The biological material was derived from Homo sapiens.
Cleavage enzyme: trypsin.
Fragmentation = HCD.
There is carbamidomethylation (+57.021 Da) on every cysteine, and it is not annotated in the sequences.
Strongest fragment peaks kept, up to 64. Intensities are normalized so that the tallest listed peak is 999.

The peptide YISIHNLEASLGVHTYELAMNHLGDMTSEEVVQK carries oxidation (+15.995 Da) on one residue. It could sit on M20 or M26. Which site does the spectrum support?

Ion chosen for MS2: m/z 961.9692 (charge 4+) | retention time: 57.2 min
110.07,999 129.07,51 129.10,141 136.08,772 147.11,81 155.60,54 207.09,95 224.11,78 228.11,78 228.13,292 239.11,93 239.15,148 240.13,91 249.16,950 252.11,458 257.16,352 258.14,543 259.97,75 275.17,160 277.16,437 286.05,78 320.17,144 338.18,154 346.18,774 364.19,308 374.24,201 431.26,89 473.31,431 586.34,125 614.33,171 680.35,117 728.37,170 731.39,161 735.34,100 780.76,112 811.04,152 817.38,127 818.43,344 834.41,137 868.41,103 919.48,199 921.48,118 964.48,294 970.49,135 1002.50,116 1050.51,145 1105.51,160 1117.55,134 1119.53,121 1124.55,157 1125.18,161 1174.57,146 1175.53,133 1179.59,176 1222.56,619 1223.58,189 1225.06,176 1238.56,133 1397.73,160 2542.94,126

The modification must be on M20, not on M26, to fit y9 at 1050.51 and y11 at 1222.56. So it is M20: YISIHNLEASLGVHTYELAM(ox)NHLGDMTSEEVVQK.

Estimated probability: 98%
Identified fragments:
imm. H	110.07
y1-H2O	129.10
imm. Y	136.08
y1	147.11
internal HN-CO	224.11
internal NL	228.13
internal HT	239.11
a2	249.16
internal HN	252.11
y2-H2O	257.16
y2-NH3	258.14
y2	275.17
b2	277.16
internal SIH-H2O	320.17
internal SIH	338.18
b3-H2O	346.18
b3	364.19
y3	374.24
y4	473.31
a5	586.34
b5	614.33
b6	728.37
y6	731.39
y7	818.43
b17++	964.48
b8	970.49
y9	1050.51
y19++	1105.51
y11	1222.56